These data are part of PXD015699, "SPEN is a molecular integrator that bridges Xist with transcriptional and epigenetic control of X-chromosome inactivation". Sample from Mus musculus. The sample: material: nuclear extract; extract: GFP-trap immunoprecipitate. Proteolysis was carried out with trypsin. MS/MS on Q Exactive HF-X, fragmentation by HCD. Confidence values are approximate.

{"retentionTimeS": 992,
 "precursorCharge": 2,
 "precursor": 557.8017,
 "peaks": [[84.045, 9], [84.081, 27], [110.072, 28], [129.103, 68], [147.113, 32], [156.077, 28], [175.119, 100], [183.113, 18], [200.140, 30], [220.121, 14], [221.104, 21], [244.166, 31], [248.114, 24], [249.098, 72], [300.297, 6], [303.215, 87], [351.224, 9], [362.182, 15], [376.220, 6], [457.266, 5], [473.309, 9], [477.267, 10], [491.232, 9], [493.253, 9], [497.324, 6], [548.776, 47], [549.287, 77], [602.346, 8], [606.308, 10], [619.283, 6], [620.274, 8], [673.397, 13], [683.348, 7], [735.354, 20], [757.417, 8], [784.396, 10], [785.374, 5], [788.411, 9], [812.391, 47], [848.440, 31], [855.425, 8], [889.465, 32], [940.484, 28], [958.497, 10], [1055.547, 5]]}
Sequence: RSNPDLEKR
Reliability: fairly high
Mods: none | Molecular formula: C45H79N17O16 | Calculated mass: 1113.5891 Da | Error: -0.2 ppm | Share of listed intensity explained: 39% | Bond coverage: 5 of 8
Fragment ions: 175.12 y1, 303.22 y2, 757.42 y6, 958.50 y8, 683.35 b6, 812.39 b7, 940.48 b8, 784.40 a7, 549.29 precursor-NH3++, 84.05 immonium E-H2O, 84.08 immonium K-NH3